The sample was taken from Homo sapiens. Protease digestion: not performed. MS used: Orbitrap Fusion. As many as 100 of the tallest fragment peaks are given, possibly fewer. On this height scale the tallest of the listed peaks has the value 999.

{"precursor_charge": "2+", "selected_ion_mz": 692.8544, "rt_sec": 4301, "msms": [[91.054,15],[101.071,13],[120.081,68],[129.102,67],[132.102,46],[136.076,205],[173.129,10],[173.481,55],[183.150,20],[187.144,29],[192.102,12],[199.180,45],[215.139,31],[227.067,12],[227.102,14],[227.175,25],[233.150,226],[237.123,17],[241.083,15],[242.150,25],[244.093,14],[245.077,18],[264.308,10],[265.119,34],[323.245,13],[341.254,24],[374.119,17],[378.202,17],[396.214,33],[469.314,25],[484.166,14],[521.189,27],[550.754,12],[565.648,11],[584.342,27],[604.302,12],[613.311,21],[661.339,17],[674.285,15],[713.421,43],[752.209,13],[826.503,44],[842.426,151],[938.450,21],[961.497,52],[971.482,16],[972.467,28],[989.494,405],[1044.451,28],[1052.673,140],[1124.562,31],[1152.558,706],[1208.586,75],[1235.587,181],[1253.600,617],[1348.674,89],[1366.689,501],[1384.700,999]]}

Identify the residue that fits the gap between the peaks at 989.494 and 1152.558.
Between the peaks lies a gap of 163.064, matching tyrosine (Y), for which the residue mass is 163.063.

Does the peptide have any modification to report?
No, none to report.

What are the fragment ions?
ion	m/z
imm(Q)	101.07
imm(F)	120.08
y1	132.10
imm(Y)	136.08
y2-H2O	215.14
int. DE-H2O	227.07
y2	233.15
int. YT-CO	237.12
int. IQ	242.15
int. QD	244.09
int. DE	245.08
int. YT	265.12
b3-H2O	323.25
b3	341.25
int. DEE	374.12
y3-H2O	378.20
y3	396.21
b4	469.31
int. DEEF	521.19
b5	584.34
b7	842.43
a8	961.50
b8-H2O	971.48
b8-NH3	972.47
b8	989.49
y8	1044.45
a9	1124.56
b9	1152.56
b10-H2O	1235.59
b10	1253.60
p	1384.70

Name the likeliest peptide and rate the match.
KVIQDEEFYTL (very strong)